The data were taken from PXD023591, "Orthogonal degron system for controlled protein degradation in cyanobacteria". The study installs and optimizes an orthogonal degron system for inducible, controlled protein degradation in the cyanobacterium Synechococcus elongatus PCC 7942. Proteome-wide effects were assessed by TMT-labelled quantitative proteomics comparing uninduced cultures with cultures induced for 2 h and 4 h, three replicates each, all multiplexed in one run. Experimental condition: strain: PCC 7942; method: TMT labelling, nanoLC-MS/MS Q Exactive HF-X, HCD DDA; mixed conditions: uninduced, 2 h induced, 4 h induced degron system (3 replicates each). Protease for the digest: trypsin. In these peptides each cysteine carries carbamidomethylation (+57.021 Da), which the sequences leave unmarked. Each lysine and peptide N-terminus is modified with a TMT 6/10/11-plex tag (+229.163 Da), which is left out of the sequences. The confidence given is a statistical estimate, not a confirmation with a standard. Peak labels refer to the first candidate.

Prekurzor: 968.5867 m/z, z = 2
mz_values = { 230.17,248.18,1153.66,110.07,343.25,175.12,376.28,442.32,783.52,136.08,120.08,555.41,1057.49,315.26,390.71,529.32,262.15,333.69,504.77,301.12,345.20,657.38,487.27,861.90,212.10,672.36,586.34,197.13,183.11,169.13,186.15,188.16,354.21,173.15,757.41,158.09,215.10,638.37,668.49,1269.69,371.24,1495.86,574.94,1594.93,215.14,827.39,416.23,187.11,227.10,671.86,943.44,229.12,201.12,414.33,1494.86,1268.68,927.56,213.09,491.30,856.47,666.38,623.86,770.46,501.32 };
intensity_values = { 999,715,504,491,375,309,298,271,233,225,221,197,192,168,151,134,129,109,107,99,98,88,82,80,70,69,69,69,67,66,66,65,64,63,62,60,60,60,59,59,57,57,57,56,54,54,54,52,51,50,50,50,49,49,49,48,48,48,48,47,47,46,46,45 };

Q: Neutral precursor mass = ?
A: 1935.159 Da, from (m/z − 1.00728) × 2.

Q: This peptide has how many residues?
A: The peptide has 15 residues.

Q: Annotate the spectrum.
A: 175.12 (y1 +R), 371.24 (y3 +PV), 927.56 (y8), 1153.66 (y10 +PE), 1268.68 (y11 +D), 1494.86 (y13 +LI), 343.25 (b1 +L), 442.32 (b2 +V), 555.41 (b3 +L), 668.49 (b4 +I), 783.52 (b5 +D), 158.09 (y1-NH3), 354.21 (y3-NH3), 315.26 (a1), 414.33 (a2), 230.17 (intact tag), 1269.69 (y11 M+1), 1495.86 (y13 M+1)

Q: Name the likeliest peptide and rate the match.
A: LVLIDPETLQTLPVR
ID confidence: 99%
Also possible: n/a

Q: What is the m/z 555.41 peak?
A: The ion b3 accounts for m/z 555.41: the first 3 residues (LVL), charge 1+.

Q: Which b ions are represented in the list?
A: b1, b2, b3, b4 and b5.

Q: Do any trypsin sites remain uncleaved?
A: No missed sites.

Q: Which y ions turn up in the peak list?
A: y1, y3, y8, y10, y11 and y13.